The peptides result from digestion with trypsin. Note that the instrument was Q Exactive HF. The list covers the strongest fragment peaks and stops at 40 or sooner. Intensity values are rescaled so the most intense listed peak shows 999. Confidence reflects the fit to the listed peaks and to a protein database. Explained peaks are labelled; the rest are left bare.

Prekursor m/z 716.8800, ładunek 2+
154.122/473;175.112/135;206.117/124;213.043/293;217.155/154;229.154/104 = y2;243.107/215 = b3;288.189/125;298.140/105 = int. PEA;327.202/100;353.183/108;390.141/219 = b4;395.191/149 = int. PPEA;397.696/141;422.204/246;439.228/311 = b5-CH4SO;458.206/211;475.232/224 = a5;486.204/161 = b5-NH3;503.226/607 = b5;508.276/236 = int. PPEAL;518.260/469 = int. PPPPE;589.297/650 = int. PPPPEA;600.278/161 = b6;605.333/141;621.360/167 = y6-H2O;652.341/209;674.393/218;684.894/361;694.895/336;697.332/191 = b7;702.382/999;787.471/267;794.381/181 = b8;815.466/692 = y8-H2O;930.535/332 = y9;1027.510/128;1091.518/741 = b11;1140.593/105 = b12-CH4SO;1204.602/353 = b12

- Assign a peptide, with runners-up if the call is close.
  {"GGQM[Oxidation]LPPPPEALIP": "confident"}